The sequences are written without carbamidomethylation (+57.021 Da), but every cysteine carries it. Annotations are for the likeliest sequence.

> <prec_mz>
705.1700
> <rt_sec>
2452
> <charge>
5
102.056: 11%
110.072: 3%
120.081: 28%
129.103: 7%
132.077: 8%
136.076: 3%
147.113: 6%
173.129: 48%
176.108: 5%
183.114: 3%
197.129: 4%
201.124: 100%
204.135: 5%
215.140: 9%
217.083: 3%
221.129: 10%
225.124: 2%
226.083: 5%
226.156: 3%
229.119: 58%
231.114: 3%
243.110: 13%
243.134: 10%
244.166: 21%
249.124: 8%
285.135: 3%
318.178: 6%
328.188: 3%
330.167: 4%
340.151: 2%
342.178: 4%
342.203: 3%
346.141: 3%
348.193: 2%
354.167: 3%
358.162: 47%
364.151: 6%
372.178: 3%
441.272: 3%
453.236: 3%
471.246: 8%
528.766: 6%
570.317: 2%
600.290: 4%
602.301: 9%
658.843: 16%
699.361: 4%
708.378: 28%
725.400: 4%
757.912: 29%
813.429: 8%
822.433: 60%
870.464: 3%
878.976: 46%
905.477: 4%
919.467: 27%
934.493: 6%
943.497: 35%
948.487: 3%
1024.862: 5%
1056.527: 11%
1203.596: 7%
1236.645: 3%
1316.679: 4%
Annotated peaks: 147.113 = y1 +K, 204.135 = y2 +G, 318.178 = y3 +N, 919.467 = y8, 1056.527 = y9 +H, 528.766 = y9(2+), 1203.596 = y10 +F, 602.301 = y10(2+), 1316.679 = y11 +L, 658.843 = y11(2+), 757.912 = y13(2+) +VV, 822.433 = y14(2+) +E, 878.976 = y15(2+) +I, 943.497 = y16(2+) +E, 129.103 = y1-H2O, 813.429 = y14-H2O(2+), 870.464 = y15-NH3(2+), 934.493 = y16-H2O(2+), 102.056 = a1, 173.129 = internal SI-CO, 183.114 = internal SI-H2O, 201.124 = internal SI, 215.140 = internal LE-CO, 225.124 = internal LE-H2O, 229.119 = internal DL, 243.134 = internal LE, 285.135 = internal FH, 328.188 = internal EVV, 340.151 = internal DLE-H2O, 342.178 = internal NIN, 342.203 = internal IEV, 354.167 = internal EIE-H2O, 358.162 = internal DLE, 372.178 = internal EIE, 441.272 = internal IEVV, 471.246 = internal DLEI, 110.072 = Imm-H, 120.081 = Imm-F, 136.076 = Imm-Y
Rank 1: EHSIKVSVGGEKRDLEIEVVLFHPNYNINGK selected as M+1 - 90%
Mods: none | Elemental formula: C157H250N44O48 | Matched intensity: 80% | Bonds covered: 11 of 30

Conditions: The analysed material came from Homo sapiens. The sample: material: blood plasma; clinical group: obesity; extract: undepleted plasma digest. Protease: trypsin. Tandem mass spectra were obtained by HCD.